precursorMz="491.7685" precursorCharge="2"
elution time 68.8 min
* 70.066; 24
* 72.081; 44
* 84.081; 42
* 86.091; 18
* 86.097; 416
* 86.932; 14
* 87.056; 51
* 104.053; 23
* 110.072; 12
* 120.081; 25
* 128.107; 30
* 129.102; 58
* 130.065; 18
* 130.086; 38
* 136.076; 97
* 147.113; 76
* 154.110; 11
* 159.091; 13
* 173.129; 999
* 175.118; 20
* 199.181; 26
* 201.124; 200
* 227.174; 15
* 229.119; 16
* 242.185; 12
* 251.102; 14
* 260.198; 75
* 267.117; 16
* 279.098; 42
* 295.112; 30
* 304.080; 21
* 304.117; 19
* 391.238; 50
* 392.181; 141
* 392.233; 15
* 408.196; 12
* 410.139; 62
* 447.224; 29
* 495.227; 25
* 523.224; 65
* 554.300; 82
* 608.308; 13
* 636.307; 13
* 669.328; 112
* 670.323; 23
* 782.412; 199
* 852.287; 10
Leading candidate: SLLDYMIK 99%
Molecular formula: C45H75N9O13S | Calculated mass: 981.5205 Da | Precursor error: +2.0 ppm | Intensity explained: 87% | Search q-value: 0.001 | Protein match: Small ribosomal subunit protein uS15 (rpsO, A0A1H4JEU9) | Location: 65-72 | Precursor neutral mass: 981.522 Da | Stretches of unproven order: S1-L2
Fragment matches: [(84.081, "Imm-K-NH3"), (86.097, "Imm-L/I"), (104.053, "Imm-M"), (129.102, "y1-H2O"), (130.086, "y1-NH3"), (136.076, "Imm-Y"), (147.113, "y1"), (173.129, "a2"), (199.181, "LL-CO internal"), (201.124, "b2"), (227.174, "LL internal"), (229.119, "LD internal"), (242.185, "y2-H2O"), (251.102, "DY-CO internal"), (260.198, "y2"), (267.117, "YM-CO internal"), (279.098, "DY internal"), (295.112, "YM internal"), (391.238, "y3"), (392.181, "LDY internal"), (408.196, "YMI internal"), (410.139, "DYM internal"), (523.224, "LDYM internal"), (554.300, "y4"), (669.328, "y5"), (782.412, "y6")]

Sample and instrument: The specimen is from Maribacter sp. MAR_2009_72. Sample conditions: strain: MAR_2009_72 (DSM 29384); material: cells; medium: HaHa_100V with 0.3 g/L casamino acids; treatment: galactose; dose: 2 g/L; time: harvest at OD600 0.25. Proteins were subjected to digestion with trypsin. Fragmentation was carried out by HCD, with Q Exactive HF as the instrument.